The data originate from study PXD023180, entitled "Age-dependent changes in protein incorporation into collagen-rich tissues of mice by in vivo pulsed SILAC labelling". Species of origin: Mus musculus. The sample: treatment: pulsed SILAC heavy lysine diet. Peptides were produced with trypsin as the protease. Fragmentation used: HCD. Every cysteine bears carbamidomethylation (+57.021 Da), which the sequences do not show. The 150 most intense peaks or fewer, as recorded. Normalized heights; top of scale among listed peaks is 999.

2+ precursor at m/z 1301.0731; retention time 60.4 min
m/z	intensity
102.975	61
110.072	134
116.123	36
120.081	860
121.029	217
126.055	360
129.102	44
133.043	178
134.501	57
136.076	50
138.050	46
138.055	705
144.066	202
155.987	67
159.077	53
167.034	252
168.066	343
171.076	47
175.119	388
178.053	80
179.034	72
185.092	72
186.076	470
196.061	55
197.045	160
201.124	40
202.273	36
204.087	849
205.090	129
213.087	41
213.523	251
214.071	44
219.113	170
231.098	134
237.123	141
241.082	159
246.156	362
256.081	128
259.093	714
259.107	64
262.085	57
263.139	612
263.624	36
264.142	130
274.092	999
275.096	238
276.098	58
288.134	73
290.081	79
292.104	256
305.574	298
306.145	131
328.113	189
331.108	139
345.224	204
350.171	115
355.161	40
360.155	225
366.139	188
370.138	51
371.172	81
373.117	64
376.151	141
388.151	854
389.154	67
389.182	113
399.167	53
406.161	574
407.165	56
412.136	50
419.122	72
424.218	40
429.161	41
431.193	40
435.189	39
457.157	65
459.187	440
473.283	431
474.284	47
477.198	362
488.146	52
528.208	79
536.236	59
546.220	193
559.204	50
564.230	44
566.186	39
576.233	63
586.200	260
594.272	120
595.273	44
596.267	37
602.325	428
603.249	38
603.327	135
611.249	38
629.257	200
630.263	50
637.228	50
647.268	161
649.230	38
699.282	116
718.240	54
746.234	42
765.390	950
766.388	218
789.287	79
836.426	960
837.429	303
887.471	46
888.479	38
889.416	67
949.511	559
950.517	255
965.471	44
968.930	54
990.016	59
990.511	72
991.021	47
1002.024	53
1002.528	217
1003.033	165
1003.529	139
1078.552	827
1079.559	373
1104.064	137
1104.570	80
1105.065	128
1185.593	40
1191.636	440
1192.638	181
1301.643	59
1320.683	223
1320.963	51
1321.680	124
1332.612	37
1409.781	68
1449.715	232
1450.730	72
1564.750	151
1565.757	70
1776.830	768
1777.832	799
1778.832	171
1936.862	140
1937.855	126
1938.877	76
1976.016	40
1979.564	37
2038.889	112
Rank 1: EEFASTCPDDEEIELAYEQVAR
Assignment confidence: confident
Modifications: only the fixed ones
Formula: C110H165N27O44S
Bonds covered: 19 of 21
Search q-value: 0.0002
Taxon: Mus musculus
Measured neutral mass: 2600.132 Da
Stretches of unproven order: P8-D9
Explained peaks: 120.081 -> imm(F) | 133.043 -> imm(C(cam)) | 136.076 -> imm(Y) | 159.077 -> int. AS | 175.119 -> y1 | 185.092 -> int. PD-28 | 213.087 -> int. PD | 219.113 -> int. FA | 231.098 -> a2 | 241.082 -> b2-18 | 246.156 -> y2 | 259.093 -> b2 | 262.085 -> int. TC | 288.134 -> int. FAS-18 | 306.145 -> int. FAS | 328.113 -> int. PDD | 345.224 -> y3 | 373.117 -> int. CPD | 388.151 -> b3-18 | 389.154 -> b3-18 isotope | 406.161 -> b3 | 407.165 -> b3 isotope | 435.189 -> int. EFAS | 457.157 -> int. PDDE | 459.187 -> b4-18 | 473.283 -> y4 | 474.284 -> y4 isotope | 477.198 -> b4 | 488.146 -> int. CPDD | 536.236 -> a5 | 546.220 -> b5-18 | 564.230 -> b5 | 586.200 -> int. PDDEE | 602.325 -> y5 | 603.327 -> y5 isotope | 647.268 -> b6-18 | 699.282 -> int. PDDEEI | 765.390 -> y6 | 766.388 -> y6 isotope | 836.426 -> y7 | 837.429 -> y7 isotope | 949.511 -> y8 | 950.517 -> y8 isotope | 968.930 -> y16^2 | 1078.552 -> y9 | 1079.559 -> y9 isotope | 1191.636 -> y10 | 1192.638 -> y10 isotope | 1320.683 -> y11 | 1321.680 -> y11 isotope | 1449.715 -> y12 | 1450.730 -> y12 isotope | 1564.750 -> y13 | 1565.757 -> y13 isotope | 1776.830 -> y15 | 1777.832 -> y15 isotope | 1778.832 -> y15 2nd isotope | 1936.862 -> y16 | 1937.855 -> y16 isotope